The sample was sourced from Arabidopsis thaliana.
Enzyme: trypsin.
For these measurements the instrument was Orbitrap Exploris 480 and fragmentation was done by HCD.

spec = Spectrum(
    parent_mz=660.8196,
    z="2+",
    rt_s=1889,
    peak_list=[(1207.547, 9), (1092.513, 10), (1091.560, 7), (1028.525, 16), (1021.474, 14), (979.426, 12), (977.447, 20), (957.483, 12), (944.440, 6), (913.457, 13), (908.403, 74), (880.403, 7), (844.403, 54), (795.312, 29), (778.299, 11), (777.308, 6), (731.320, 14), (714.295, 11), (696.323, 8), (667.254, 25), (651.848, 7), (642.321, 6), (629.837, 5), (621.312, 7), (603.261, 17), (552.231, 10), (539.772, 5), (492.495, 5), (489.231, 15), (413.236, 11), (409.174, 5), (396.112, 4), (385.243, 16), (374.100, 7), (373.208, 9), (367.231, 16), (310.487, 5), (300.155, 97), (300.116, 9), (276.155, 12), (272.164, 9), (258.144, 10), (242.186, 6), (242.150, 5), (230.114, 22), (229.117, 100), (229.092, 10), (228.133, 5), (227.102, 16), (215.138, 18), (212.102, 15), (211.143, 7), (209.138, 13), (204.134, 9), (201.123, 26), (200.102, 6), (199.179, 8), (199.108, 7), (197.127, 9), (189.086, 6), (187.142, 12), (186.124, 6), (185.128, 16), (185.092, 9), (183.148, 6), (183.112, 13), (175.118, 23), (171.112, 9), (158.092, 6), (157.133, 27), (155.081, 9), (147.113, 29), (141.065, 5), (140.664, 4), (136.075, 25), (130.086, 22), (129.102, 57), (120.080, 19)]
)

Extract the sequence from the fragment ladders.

Since the precursor at m/z 660.8196 has charge 2+, its neutral mass is 1319.625 Da.

With water plus a proton (19.018) as the starting point, the y ladder from the C-terminus reads:
y1 147.113: +128.095 = K
y2 276.155: +129.042 = E
y4 552.231: +276.076 = a gap that may be E + M(+15.99) (this step gives no order)
y5 667.254: +115.023 = D
y6 795.312: +128.058 = Q
y7 908.403: +113.091 = L/I
y8 1021.474: +113.071 = L/I
y9 1092.513: +71.039 = A
y10 1207.547: +115.034 = D
From the end of the y ladder to the whole peptide (MH+): 113.08 = L/I

b series | from N-terminus | start H+ (1.007):
b2 229.117: +228.110 = a gap that may be D + L/I, or E + V, or M + P (this step gives no order)
b3 300.155: +71.038 = A
b4 413.236: +113.081 = L/I

The steps fix LDALLQD[276.076 Da]EK, where a mass stands for residues that they leave open. L = Leu or Ile.

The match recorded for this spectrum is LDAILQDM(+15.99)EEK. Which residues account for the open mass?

M(+15.99)E accounts for the 276.076 gap (calc. 276.078).
Its calculated mass is 1319.628 Da, and the precursor gives 1319.625.

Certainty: 99%
Assignments:
m/z 229.117: b2
m/z 300.155: b3
m/z 908.403: y7
m/z 129.102: y1-18
m/z 844.403: y7-64
m/z 795.312: y6
m/z 147.113: y1
m/z 157.133: int. AI-28
m/z 201.123: a2
m/z 667.254: y5
m/z 130.086: y1-17
m/z 603.261: y5-64
m/z 1028.525: y9-64
m/z 185.128: int. AI
m/z 385.243: a4
m/z 731.320: y6-64
m/z 1021.474: y8
m/z 957.483: y8-64
m/z 276.155: y2
m/z 413.236: b4
m/z 778.299: y6-17
m/z 552.231: y4
m/z 1092.513: y9
m/z 258.144: y2-18
m/z 272.164: a3
m/z 1207.547: y10
m/z 777.308: y6-18
m/z 242.150: int. LQ